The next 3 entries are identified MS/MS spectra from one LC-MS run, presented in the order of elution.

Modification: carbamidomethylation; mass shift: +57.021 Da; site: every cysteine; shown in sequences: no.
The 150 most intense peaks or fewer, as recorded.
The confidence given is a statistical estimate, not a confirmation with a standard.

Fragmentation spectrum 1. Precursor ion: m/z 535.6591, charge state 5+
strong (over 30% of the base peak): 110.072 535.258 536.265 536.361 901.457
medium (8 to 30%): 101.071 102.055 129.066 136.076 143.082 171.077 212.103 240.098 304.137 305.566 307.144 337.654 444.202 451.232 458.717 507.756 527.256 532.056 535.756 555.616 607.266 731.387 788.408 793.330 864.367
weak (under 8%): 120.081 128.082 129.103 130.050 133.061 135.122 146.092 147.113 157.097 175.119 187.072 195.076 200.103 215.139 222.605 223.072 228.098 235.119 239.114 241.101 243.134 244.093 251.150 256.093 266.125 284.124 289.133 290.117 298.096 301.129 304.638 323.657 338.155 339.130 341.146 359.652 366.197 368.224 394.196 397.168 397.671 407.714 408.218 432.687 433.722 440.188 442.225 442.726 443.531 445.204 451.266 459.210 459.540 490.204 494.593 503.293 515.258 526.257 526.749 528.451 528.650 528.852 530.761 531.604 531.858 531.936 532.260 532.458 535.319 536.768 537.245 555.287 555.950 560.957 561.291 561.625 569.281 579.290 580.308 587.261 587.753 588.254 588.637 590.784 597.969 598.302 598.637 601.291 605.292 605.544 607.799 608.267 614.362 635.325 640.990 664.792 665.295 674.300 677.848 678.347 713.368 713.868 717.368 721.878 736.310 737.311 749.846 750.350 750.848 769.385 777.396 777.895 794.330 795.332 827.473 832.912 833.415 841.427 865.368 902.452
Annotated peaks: y1 at 147.11 | y2 at 307.14 | y3 at 444.20 | y3++ at 222.61 | y4 at 607.27 | y4++ at 304.14 | y5 at 736.31 | y6 at 793.33 | y6++ at 397.17 | y7 at 864.37 | y7++ at 432.69 | y11++ at 664.79 | y11+++ at 443.53 | y13++ at 749.85 | b16++ at 841.43 | b16+++ at 561.29 | y1-H2O at 129.10 | y2-H2O at 289.13 | y2-NH3 at 290.12 | y5-H2O++ at 359.65 | y10-H2O++ at 587.26 | y10-NH3++ at 587.75 | b2-H2O at 239.11 | b2-NH3 at 240.10 | b5-H2O at 440.19 | b7-H2O at 674.30 | b7-H2O++ at 337.65 | b8-H2O++ at 394.20 | b9-H2O++ at 458.72 | b9-NH3++ at 459.21 | b10-H2O++ at 515.26 | b11-H2O++ at 579.29 | b12-H2O++ at 607.80 | b16-NH3++ at 832.91 | a1 at 101.07 | parent-H2O^5 at 531.86 | parent-NH3^5 at 532.06 | Imm-E at 102.06 | Imm-H at 110.07 | Imm-Y at 136.08 | b2-NH3 iso1 at 241.10 | y4++ iso1 at 304.64 | b7-H2O++ iso1 at 338.16 | y6++ iso1 at 397.67 | y3 iso1 at 445.20 | parent-NH3^5 iso1 at 532.26 | parent-NH3^5 iso2 at 532.46 | b16+++ iso1 at 561.63 | y10-NH3++ iso1 at 588.25 | y4 iso1 at 608.27 | y11++ iso1 at 665.30 | y5 iso1 at 737.31 | y13++ iso1 at 750.35 | y13++ iso2 at 750.85 | y6 iso1 at 794.33 | y6 iso2 at 795.33 | b16-NH3++ iso1 at 833.42 | y7 iso1 at 865.37
Top hit: QQGSGPHLELQGLHQAQAGEYHCK selected as M+1 (very likely, 90%)

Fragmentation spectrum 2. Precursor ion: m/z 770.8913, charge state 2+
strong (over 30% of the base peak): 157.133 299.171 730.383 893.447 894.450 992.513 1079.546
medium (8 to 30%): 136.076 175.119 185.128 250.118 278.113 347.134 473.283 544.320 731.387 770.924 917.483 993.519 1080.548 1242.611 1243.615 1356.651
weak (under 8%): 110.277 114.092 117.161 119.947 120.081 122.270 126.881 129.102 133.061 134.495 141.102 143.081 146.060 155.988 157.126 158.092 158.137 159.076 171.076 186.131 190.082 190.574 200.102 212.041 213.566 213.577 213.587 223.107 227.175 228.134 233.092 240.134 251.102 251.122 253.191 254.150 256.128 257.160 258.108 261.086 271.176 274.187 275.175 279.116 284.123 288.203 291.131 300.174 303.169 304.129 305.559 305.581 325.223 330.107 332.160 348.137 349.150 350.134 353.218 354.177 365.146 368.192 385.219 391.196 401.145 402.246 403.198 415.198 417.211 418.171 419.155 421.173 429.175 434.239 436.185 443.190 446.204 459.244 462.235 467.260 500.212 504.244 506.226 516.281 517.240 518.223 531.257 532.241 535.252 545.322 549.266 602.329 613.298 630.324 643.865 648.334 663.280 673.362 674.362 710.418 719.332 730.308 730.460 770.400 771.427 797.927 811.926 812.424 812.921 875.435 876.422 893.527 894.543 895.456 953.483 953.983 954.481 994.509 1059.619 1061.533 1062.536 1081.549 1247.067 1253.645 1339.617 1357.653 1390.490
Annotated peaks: y1 at 175.12 | y2 at 274.19 | y3 at 402.25 | y4 at 473.28 | y5 at 544.32 | y6 at 673.36 | y7 at 730.38 | y8 at 893.45 | y9 at 992.51 | y10 at 1079.55 | y11 at 1242.61 | y12 at 1356.65 | b2 at 185.13 | b3 at 299.17 | b4 at 462.24 | b5 at 549.27 | b6 at 648.33 | y1-NH3 at 158.09 | y2-NH3 at 257.16 | y3-NH3 at 385.22 | y8-H2O at 875.44 | y8-NH3 at 876.42 | y10-H2O at 1061.53 | y11-NH3++ at 613.30 | y12-NH3 at 1339.62 | b5-H2O at 531.26 | b5-NH3 at 532.24 | b6-H2O at 630.32 | a2 at 157.13 | a3 at 271.18 | a4 at 434.24 | int AA at 143.08 | int AQ at 200.10 | int YS-CO at 223.11 | int IN at 228.13 | int YS-H2O at 233.09 | int NY-CO at 250.12 | int YS at 251.10 | int GEA at 258.11 | int NY at 278.11 | int NYS-H2O at 347.13 | int YGE at 350.13 | int NYS at 365.15 | int INY at 391.20 | int YGEA at 421.17 | Imm-Y at 136.08 | a2 iso1 at 158.14 | b2 iso1 at 186.13 | int NY-CO iso1 at 251.12 | int NY iso1 at 279.12 | b3 iso1 at 300.17 | int NYS-H2O iso1 at 348.14 | y5 iso1 at 545.32 | y6 iso1 at 674.36 | y7 iso1 at 731.39 | y8 iso1 at 894.45 | y8 iso2 at 895.46 | y9 iso1 at 993.52 | y9 iso2 at 994.51 | y10-H2O iso1 at 1062.54 | y10 iso1 at 1080.55 | y10 iso2 at 1081.55 | y11 iso1 at 1243.62 | y12 iso1 at 1357.65
Top hit: AINYSVYGEAAQVR (near certain, 99%)

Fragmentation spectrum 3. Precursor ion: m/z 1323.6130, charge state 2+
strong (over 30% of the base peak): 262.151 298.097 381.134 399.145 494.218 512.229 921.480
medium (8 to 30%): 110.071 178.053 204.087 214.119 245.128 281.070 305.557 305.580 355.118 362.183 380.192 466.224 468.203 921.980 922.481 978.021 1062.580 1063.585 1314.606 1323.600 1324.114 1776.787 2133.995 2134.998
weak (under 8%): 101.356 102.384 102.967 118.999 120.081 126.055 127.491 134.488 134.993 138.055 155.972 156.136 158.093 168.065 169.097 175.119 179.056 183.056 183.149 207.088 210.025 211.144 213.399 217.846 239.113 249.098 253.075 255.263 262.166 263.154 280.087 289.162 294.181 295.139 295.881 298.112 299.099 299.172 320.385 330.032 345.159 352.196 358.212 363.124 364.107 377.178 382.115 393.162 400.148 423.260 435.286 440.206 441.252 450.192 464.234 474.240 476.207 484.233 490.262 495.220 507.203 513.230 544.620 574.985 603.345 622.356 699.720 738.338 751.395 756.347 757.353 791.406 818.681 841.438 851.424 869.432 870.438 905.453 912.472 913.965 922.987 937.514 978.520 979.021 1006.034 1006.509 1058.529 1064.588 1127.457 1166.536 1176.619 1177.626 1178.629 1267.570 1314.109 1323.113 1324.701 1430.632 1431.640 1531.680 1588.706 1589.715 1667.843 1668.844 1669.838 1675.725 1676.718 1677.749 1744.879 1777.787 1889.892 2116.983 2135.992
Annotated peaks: y1 at 175.12 | y2 at 262.15 | y3 at 377.18 | y4 at 490.26 | y5 at 603.35 | y7 at 791.41 | y8 at 905.45 | y10 at 1166.54 | y11 at 1267.57 | y12 at 1430.63 | y13 at 1531.68 | y14 at 1588.71 | y15 at 1675.73 | y16 at 1776.79 | y19 at 2134.00 | b2 at 298.10 | b3 at 399.15 | b4 at 512.23 | b6 at 756.35 | b7 at 869.43 | y1-NH3 at 158.09 | y2-NH3 at 245.13 | y19-NH3 at 2116.98 | b2-H2O at 280.09 | b3-H2O at 381.13 | b4-H2O at 494.22 | b6-H2O at 738.34 | b7-H2O at 851.42 | a4 at 484.23 | a7 at 841.44 | parent-H2O++ at 1314.11 | parent-NH3++ at 1314.61 | parent++ at 1323.11 | int LP-CO at 183.15 | int LP at 211.14 | int HT at 239.11 | int HTL at 352.20 | int LPF at 358.21 | Imm-H at 110.07 | Imm-F at 120.08 | y2 iso1 at 263.15 | b2 iso1 at 299.10 | b3 iso1 at 400.15 | b4-H2O iso1 at 495.22 | b4 iso1 at 513.23 | b6 iso1 at 757.35 | b7 iso1 at 870.44 | parent++ iso1 at 1323.60 | parent++ iso2 at 1324.11 | y12 iso1 at 1431.64 | y14 iso1 at 1589.72 | y15 iso1 at 1676.72 | y16 iso1 at 1777.79 | y19 iso1 at 2135.00 | y19 iso2 at 2135.99
Top hit: CHTLPFITSGTYTCTNGMLLDSR selected as M+1 (near certain, 99%)

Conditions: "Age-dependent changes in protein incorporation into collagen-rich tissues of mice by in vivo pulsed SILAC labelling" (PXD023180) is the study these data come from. This sample is of Mus musculus origin. Bone/cartilage: DTT/IAA, 4 M GuHCl, trypsin; plasma and cryomilled skin: urea/SDS extraction, methanol/chloroform precipitation, trypsin; C18 SPE. Nano-LC (50 cm EASY-Spray, 60 min gradient) on Orbitrap Fusion Lumos or Q Exactive HF. Recorded for this sample: treatment: pulsed SILAC heavy lysine diet. Proteins were digested with trypsin. The fragments were produced by HCD.